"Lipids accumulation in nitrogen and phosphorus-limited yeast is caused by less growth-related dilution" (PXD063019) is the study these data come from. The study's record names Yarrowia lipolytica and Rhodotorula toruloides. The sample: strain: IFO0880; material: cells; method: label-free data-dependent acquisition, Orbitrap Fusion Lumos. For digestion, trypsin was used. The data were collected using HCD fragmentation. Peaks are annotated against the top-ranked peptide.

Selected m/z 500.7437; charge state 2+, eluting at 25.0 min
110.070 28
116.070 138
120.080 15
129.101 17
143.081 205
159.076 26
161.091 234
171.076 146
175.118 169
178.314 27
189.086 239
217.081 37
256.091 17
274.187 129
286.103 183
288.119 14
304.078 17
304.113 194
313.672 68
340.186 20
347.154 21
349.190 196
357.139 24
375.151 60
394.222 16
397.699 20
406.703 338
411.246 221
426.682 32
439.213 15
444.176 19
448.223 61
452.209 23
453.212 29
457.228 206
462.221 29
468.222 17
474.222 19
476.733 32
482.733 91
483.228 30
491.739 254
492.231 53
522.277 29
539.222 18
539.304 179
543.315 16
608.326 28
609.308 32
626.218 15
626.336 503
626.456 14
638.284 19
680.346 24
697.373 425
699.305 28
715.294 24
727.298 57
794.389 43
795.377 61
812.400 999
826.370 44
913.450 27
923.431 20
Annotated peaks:
* 175.118 = y1
* 274.187 = y2
* 411.246 = y3
* 539.304 = y4
* 626.336 = y5
* 313.672 = y5(2+)
* 697.373 = y6
* 349.190 = y6(2+)
* 812.400 = y7
* 406.703 = y7(2+)
* 913.450 = y8
* 457.228 = y8(2+)
* 189.086 = b2
* 304.113 = b3
* 375.151 = b4
* 727.298 = b7
* 826.370 = b8
* 394.222 = y3-NH3
* 522.277 = y4-NH3
* 608.326 = y5-H2O
* 609.308 = y5-NH3
* 680.346 = y6-NH3
* 340.186 = y6-H2O(2+)
* 794.389 = y7-H2O
* 795.377 = y7-NH3
* 397.699 = y7-H2O(2+)
* 448.223 = y8-H2O(2+)
* 171.076 = b2-H2O
* 286.103 = b3-H2O
* 357.139 = b4-H2O
* 444.176 = b5-H2O
* 161.091 = a2
* 347.154 = a4
* 699.305 = a7
* 491.739 = precursor-H2O(2+)
* 492.231 = precursor-NH3(2+)
* 159.076 = int. AS
* 217.081 = int. TD
* 288.119 = int. TDA
* 110.070 = imm H
Possible identities:
1. STDASQHVR - 99%
Modifications: none | Formula: C39H65N15O16 | Theoretical neutral mass: 999.4734 Da | Mass error: -0.5 ppm | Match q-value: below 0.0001 | Precursor neutral mass: 999.473 Da